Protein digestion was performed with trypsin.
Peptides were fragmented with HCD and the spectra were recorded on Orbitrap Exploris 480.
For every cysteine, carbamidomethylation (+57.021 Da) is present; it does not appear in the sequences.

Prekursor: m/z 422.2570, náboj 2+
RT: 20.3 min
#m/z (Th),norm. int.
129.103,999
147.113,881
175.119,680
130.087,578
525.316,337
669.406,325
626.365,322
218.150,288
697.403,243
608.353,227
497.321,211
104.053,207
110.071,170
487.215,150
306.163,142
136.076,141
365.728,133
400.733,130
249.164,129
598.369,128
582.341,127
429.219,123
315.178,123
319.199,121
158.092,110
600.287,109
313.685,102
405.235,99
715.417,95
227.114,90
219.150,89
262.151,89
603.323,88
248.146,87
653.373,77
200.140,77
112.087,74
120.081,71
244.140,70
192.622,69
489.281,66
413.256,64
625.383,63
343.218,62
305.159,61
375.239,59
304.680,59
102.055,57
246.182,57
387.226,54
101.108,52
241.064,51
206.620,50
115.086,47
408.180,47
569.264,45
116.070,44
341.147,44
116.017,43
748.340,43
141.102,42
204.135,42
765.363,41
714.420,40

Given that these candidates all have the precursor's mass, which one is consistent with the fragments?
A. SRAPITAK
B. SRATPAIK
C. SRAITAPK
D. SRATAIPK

Option A, SRAPITAK.

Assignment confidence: 99%
Fragment assignments: immonium K = 101.108; immonium R-NH3 = 112.087; y1-H2O+ = 129.103; y1-NH3+ = 130.087; y1+ = 147.113; y2-H2O+ = 200.140; b4++ = 206.620; y2+ = 218.150; b2-NH3+ = 227.114; b2+ = 244.140; b6-H2O++ = 304.680; b6++ = 313.685; b3+ = 315.178; y3+ = 319.199; precursor-H2O++ = 413.256; a5+ = 497.321; b5+ = 525.316; a6+ = 598.369; b6-H2O+ = 608.353; b6+ = 626.365; a7+ = 669.406; b7+ = 697.403